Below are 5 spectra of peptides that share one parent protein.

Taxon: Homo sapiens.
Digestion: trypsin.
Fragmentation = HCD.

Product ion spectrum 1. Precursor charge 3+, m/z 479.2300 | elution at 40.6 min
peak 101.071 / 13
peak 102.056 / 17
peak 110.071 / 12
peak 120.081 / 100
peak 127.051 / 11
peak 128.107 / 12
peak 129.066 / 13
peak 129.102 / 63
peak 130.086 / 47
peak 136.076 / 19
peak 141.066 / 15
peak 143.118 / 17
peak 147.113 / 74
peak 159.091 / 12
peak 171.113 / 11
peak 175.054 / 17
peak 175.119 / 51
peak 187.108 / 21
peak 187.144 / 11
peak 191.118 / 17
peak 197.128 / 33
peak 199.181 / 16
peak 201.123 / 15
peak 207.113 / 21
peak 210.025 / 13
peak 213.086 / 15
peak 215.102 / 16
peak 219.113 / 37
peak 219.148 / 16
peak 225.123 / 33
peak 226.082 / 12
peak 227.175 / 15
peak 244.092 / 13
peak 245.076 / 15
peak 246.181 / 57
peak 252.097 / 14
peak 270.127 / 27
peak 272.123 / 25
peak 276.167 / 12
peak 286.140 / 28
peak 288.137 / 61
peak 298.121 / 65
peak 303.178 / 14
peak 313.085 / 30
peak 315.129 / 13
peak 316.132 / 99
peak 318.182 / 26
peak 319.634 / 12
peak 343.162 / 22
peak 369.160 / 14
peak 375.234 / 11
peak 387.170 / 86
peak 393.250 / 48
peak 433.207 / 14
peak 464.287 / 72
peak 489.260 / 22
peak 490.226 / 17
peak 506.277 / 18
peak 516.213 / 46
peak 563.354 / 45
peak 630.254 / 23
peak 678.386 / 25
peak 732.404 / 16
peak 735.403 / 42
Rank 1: (+42.01)-C(+57.02)LAENAGDVAFVK
Match probability: 0.90
Other contenders: none close
Identified fragments: y1 147.113, y2 246.181, y3 393.250, y3++ 197.128, y4 464.287, y5 563.354, y6 678.386, y7 735.403, b2 316.132, b3 387.170, b4 516.213, b5 630.254, y1-H2O 129.102, y1-NH3 130.086, b2-H2O 298.121, b3-H2O 369.160, a1 175.054, a2 288.137, int(AG-CO) 101.071, int(AG) 129.066, int(VA-CO) 143.118, int(VA) 171.113, int(DV-CO) 187.108, int(AF-CO) 191.118, int(DV) 215.102, int(AF) 219.113, int(EN-H2O) 226.082, int(EN) 244.092, int(GDV) 272.123, int(DVA) 286.140, int(AEN) 315.129, int(VAF) 318.182, int(AGDV) 343.162, int(DVAF) 433.207, imm(E) 102.056, imm(F) 120.081

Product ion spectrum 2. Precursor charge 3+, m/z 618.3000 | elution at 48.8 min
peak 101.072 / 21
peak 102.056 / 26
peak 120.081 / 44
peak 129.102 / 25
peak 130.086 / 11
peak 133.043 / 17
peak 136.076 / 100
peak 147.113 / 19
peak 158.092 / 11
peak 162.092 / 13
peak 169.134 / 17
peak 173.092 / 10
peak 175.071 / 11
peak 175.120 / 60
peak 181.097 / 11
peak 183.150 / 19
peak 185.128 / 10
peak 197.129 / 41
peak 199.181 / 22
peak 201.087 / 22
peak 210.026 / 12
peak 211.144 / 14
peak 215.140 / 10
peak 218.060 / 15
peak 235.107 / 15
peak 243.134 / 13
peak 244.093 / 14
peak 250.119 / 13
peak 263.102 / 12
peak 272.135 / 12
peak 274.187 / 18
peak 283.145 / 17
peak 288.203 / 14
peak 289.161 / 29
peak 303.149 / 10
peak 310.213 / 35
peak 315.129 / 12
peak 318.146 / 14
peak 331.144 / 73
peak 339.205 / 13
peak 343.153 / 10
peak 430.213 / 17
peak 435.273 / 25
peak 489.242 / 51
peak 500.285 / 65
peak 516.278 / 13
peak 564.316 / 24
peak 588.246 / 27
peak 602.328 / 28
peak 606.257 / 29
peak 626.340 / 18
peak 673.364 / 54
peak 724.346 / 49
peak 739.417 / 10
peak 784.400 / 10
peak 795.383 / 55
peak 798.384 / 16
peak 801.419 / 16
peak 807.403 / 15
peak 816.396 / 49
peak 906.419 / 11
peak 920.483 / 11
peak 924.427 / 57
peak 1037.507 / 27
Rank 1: (+42.01)-KC(+57.02)STSPLLEAC(+57.02)EFLR
Match probability: 0.99
Other contenders: none close
Identified fragments: y1 175.120, y2 288.203, y3 435.273, y4 564.316, y5 724.346, y6 795.383, y7 924.427, y8 1037.507, b2 331.144, b5 606.257, b7 816.396, y1-NH3 158.092, y7-H2O 906.419, b5-H2O 588.246, b6-H2O++ 343.153, b7-H2O 798.384, a2 303.149, imm(E) 102.056, imm(F) 120.081, imm(C(cam)) 133.043

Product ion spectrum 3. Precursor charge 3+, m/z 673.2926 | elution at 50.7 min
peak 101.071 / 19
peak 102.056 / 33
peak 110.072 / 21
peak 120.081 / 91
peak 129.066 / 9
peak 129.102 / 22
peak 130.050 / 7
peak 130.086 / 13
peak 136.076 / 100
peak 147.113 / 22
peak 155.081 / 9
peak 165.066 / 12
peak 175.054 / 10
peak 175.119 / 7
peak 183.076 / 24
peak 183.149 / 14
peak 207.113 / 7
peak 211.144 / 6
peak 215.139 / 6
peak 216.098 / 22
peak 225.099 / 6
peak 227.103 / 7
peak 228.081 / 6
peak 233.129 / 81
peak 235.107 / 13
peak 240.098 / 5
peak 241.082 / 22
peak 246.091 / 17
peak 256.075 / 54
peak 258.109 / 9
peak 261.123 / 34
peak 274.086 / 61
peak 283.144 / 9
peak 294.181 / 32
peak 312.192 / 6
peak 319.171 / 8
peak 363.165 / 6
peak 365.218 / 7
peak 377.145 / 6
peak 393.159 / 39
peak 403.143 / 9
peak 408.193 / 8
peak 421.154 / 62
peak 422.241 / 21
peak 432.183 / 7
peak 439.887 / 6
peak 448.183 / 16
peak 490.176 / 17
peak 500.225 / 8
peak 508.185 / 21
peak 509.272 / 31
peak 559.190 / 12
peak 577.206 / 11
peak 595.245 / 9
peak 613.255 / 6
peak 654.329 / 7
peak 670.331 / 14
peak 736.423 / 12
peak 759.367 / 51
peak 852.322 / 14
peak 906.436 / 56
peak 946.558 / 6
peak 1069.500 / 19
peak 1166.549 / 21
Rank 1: (+42.01)-C(+57.02)AFSSQEPYFSYSGAFK
Match probability: 0.99
Other contenders: none close
Identified fragments: y1 147.113, y2 294.181, y3 365.218, y4 422.241, y5 509.272, y7 759.367, y8 906.436, y9 1069.500, y10 1166.549, b2 274.086, b3 421.154, b4 508.185, b7 852.322, y1-H2O 129.102, y1-NH3 130.086, y6-H2O 654.329, b2-H2O 256.075, b3-H2O 403.143, b4-H2O 490.176, b5-H2O 577.206, a1 175.054, a2 246.091, a3 393.159, int(GA) 129.066, int(FS-CO) 207.113, int(SQ) 216.098, int(EP) 227.103, int(PY-CO) 233.129, int(FS) 235.107, int(QE-H2O) 240.098, int(QE) 258.109, int(PY) 261.123, int(SGAF) 363.165, int(PYF) 408.193, imm(Q) 101.071, imm(E) 102.056, imm(F) 120.081, imm(Y) 136.076

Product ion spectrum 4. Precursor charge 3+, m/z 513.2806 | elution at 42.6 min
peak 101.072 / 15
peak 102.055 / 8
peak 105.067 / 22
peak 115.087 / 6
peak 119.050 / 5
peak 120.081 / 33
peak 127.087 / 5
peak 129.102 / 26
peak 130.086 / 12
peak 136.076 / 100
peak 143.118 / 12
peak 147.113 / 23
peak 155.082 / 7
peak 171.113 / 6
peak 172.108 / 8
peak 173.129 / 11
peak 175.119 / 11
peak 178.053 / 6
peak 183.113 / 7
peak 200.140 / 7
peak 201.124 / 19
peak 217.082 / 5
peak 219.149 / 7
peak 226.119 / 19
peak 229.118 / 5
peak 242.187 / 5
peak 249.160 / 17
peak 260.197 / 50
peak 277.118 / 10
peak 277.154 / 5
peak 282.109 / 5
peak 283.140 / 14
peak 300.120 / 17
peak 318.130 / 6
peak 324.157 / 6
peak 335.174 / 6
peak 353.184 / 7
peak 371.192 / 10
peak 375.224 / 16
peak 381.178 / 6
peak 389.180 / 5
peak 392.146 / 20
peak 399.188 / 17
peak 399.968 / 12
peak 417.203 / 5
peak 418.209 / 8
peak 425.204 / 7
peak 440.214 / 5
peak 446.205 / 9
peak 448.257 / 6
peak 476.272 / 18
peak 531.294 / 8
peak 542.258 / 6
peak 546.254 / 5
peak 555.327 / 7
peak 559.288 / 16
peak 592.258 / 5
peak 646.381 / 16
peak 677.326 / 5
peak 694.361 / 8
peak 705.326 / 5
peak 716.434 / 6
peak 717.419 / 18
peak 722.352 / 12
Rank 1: YLGPQYVAGITN(+0.98)LK
Match probability: 0.99
Other contenders: none close
Identified fragments: y1 147.113, y2 260.197, y3 375.224, y4 476.272, y6 646.381, y7 717.419, b2 277.154, b5 559.288, b6 722.352, y1-H2O 129.102, y1-NH3 130.086, y2-H2O 242.187, b5-NH3 542.258, b6-NH3 705.326, a2 249.160, a5 531.294, a6 694.361, int(GPQ) 283.140, int(PQY) 389.180, int(GPQY) 446.205, imm(Q) 101.072, imm(Y) 136.076

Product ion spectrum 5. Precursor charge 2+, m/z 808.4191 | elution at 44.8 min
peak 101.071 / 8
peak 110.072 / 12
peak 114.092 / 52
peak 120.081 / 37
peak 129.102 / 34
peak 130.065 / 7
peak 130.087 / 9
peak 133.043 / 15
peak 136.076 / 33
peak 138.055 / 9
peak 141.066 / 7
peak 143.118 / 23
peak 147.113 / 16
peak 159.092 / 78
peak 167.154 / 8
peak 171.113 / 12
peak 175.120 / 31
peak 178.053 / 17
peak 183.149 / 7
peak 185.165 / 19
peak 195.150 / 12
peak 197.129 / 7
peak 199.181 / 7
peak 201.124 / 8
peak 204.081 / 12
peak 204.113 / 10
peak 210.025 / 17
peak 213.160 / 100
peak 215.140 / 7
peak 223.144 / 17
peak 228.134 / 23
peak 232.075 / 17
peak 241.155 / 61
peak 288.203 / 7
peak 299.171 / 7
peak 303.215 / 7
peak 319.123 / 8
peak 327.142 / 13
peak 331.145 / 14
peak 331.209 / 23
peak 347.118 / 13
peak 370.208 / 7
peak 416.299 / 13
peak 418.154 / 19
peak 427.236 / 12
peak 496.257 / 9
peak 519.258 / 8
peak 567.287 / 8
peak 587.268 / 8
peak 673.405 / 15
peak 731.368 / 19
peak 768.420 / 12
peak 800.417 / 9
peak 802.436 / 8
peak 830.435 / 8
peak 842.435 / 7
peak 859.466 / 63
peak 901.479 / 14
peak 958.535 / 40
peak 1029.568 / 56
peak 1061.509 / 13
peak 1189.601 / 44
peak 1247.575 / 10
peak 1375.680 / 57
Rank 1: (+42.01)-VVWC(+57.02)AVGEQELRK
Match probability: 0.99
Other contenders: none close
Identified fragments: y1 147.113, y2 303.215, y3 416.299, y5 673.405, y6 802.436, y7 859.466, y8 958.535, y9 1029.568, y10 1189.601, y11 1375.680, b2 241.155, b3 427.236, b4 587.268, y1-H2O 129.102, y1-NH3 130.087, y7-NH3 842.435, b2-H2O 223.144, a1 114.092, a2 213.160, int(AV-CO) 143.118, int(AV) 171.113, int(C(+57.02)A-CO) 204.081, int(AVG) 228.134, int(C(+57.02)A) 232.075, int(WC(+57.02)-CO) 319.123, int(C(+57.02)AV) 331.145, int(WC(+57.02)) 347.118, int(WC(+57.02)A) 418.154, imm(Q) 101.071, imm(C(cam)) 133.043, imm(W) 159.092

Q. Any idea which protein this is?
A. Lactotransferrin (LTF, P02788).

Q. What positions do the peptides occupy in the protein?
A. CAFSSQEPYFSYSGAFK (200-216), VVWCAVGEQELRK (364-376), CLAENAGDVAFVK (553-565), YLGPQYVAGITNLK (681-694), KCSTSPLLEACEFLR (695-709).

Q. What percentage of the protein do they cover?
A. The sequence coverage is 72 of 710 residues, equal to 10%.